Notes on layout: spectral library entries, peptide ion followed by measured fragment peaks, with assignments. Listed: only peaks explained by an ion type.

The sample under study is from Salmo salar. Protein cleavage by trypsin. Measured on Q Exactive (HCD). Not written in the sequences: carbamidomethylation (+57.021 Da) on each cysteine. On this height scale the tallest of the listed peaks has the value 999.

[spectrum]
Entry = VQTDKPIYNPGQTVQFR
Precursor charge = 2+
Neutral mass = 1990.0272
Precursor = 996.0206
136.076 ... 84 imm Y
175.119 ... 152 y1
183.148 ... 73 int(PI-CO)
211.108 ... 234 b2-NH3
211.144 ... 129 int(PI)
212.102 ... 67 int(NP)
228.134 ... 944 b2
230.114 ... 103 int(QT)
244.129 ... 91 int(DK)
312.155 ... 54 b3-NH3
322.182 ... 52 y2
327.165 ... 200 int(TDK-H2O)
329.182 ... 147 b3
345.175 ... 251 int(TDK)
426.198 ... 86 b4-H2O
444.211 ... 146 b4
450.243 ... 84 y3
549.310 ... 64 y4
554.295 ... 118 b5-H2O
650.360 ... 87 y5
710.370 ... 94 y12++
774.413 ... 193 y13++
835.428 ... 56 y7
915.473 ... 60 y8-NH3
932.496 ... 594 y8
1046.542 ... 290 y9
1209.605 ... 266 y10
1419.738 ... 999 y12
Chance of being right: 0.99

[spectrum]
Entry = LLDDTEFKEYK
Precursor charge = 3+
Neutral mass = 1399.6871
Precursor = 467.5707
120.081 ... 298 imm F
129.102 ... 749 y1-H2O
130.086 ... 363 y1-NH3
136.076 ... 211 imm Y
147.113 ... 476 y1
199.181 ... 999 a2
201.123 ... 120 int(LD-CO)
203.067 ... 181 int(DD-CO)
203.103 ... 139 int(TE-CO)
227.175 ... 164 b2
229.118 ... 114 int(LD)
231.061 ... 281 int(DD)
231.096 ... 98 int(TE)
276.171 ... 78 int(FK)
292.164 ... 111 y2-H2O
310.176 ... 395 y2
405.214 ... 106 int(EFK)
421.207 ... 139 y3-H2O
472.739 ... 160 y7++
530.253 ... 89 y8++
537.256 ... 77 b9-H2O++
567.314 ... 99 y4
587.770 ... 127 y9++
714.376 ... 269 y5
843.431 ... 145 y6
944.471 ... 115 y7
1059.500 ... 87 y8
Chance of being right: 0.99

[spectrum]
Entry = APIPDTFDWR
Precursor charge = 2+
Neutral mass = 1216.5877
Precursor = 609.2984
120.081 ... 660 imm F
141.102 ... 498 a2
158.093 ... 57 y1-NH3
169.097 ... 999 b2
175.119 ... 202 y1
183.149 ... 169 int(PI-CO)
185.092 ... 51 int(PD-CO)
211.144 ... 75 int(PI)
213.087 ... 82 int(PD)
282.181 ... 110 b3
314.135 ... 49 int(PDT)
361.199 ... 715 y2
468.714 ... 79 y7++
576.230 ... 117 int(PDTFD)
724.339 ... 228 y5
839.367 ... 109 y6
936.421 ... 674 y7
1049.505 ... 44 y8
Chance of being right: 0.99

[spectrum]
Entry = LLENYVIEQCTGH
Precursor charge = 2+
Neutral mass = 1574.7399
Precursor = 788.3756
102.056 ... 49 imm E
110.072 ... 169 imm H
136.076 ... 275 imm Y
156.077 ... 459 y1
195.089 ... 51 y2-H2O
199.180 ... 999 a2
213.098 ... 229 y2
215.140 ... 95 int(LE-CO)
216.099 ... 44 int(EN-CO)
226.081 ... 137 int(EN-H2O)
227.175 ... 570 b2
240.097 ... 56 int(EQ-H2O)
243.134 ... 150 int(LE)
244.094 ... 256 int(EN)
250.118 ... 114 int(NY-CO)
258.109 ... 59 int(EQ)
263.140 ... 53 int(YV)
278.114 ... 122 int(NY)
314.146 ... 169 y3
356.220 ... 106 b3
357.177 ... 107 int(LEN)
377.182 ... 81 int(NYV)
389.144 ... 147 int(ENY-H2O)
407.156 ... 181 int(ENY)
453.235 ... 86 b4-NH3
470.262 ... 75 b4
474.177 ... 262 y4
506.224 ... 48 int(ENYV)
520.241 ... 85 int(LENY)
584.225 ... 105 y5-H2O
585.212 ... 212 y5-NH3
602.237 ... 90 y5
616.299 ... 53 b5-NH3
633.322 ... 70 b5
713.269 ... 103 y6-H2O
731.275 ... 296 y6
844.360 ... 490 y7
943.432 ... 349 y8
1106.488 ... 85 y9
1220.533 ... 86 y10
Chance of being right: 0.99